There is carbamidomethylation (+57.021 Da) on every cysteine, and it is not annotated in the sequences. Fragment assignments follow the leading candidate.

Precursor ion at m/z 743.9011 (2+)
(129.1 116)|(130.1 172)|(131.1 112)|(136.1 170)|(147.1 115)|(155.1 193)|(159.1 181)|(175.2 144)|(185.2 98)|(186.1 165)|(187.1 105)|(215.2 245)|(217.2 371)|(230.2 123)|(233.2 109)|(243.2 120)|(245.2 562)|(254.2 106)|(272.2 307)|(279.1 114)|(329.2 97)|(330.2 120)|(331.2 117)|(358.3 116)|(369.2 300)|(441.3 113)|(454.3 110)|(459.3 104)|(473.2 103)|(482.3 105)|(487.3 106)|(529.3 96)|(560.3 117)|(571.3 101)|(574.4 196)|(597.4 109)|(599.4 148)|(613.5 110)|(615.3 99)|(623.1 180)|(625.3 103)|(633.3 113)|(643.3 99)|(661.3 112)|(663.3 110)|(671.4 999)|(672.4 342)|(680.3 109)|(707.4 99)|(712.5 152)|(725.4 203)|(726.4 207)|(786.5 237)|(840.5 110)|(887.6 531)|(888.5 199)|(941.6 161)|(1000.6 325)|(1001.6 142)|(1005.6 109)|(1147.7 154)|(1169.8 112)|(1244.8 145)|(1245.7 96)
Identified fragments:
mz,ion
175.2,y1
473.2,y4
574.4,y5
671.4,y6
786.5,y7
887.6,y8
1000.6,y9
1147.7,y10
1244.8,y11
623.1,y11++
243.2,b2
487.3,b4
215.2,a2
459.3,a4
672.4,y6 13C
888.5,y8 13C
1001.6,y9 13C
1245.7,y11 13C
First choice: ELPFITDPTGQIR
Match confidence: firm, 99%
Modifications: none
Matched intensity: 39%

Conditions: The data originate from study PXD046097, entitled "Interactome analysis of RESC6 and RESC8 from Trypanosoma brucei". organism=Trypanosoma brucei. The study asks how the organizer protein RESC14 shapes protein interactions within the RNA editing substrate binding complex in Trypanosoma brucei mitochondria. RESC6 and RESC8 were TurboID-tagged in a RESC14 RNAi background, biotinylated mitochondrial proteins were pulled down with streptavidin, and the parental 29-13 cells served as the negative control. Protein digestion was performed with trypsin. The fragmentation method was HCD, and the measurements were made on Orbitrap Fusion Lumos. Expect fragment mass errors of up to 0.5 m/z.